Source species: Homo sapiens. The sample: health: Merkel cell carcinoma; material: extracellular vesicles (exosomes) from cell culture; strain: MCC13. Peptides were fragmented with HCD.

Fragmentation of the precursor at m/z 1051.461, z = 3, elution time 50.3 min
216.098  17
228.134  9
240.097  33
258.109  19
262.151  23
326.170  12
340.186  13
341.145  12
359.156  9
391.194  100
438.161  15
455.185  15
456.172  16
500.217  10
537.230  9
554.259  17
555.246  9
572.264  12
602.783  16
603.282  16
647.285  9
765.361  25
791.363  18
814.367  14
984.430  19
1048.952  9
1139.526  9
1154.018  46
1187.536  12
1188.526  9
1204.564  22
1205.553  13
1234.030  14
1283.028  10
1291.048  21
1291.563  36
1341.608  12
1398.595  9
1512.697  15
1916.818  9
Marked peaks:
| m/z | ion |
|---|---|
| 391.194 | y3 |
| 1154.018 | y19^2+ |
| 240.097 | b2-H2O |
| 765.361 | y13^2+ |
| 1204.564 | y10 |
| 1291.048 | y21^2+ |
| 984.430 | y16^2+ |
| 258.109 | b2 |
| 791.363 | y6 |
| 554.259 | b5-H2O |
| 216.098 | NT internal |
| 603.282 | y10^2+ iso1 |
| 456.172 | b4-NH3 |
| 602.783 | y10^2+ |
| 1512.697 | y13-NH3 |
| 455.185 | b4-H2O |
| 1234.030 | y20^2+ |
| 340.186 | PIE internal |
| 1187.536 | y10-NH3 |
| 326.170 | PLD internal |
| 341.145 | b3-H2O |
| 572.264 | b5 |
| 500.217 | C[+57.0215]PIE internal |
| 228.134 | VQ internal |
| 647.285 | PIEC[+57.0215]F internal |
| 555.246 | b5-NH3 |
| 359.156 | b3 |
| 1048.952 | y17^2+ |
Best match: [+42.0106]-TNTNVNC[+57.0215]PIEC[+57.0215]FMPLDVQADREDSRE, fairly confident
Molecular formula: C128H202N38O49S3
Intensity explained: 76%
Cleavages seen: 11 of 25
Protein's organism: Homo sapiens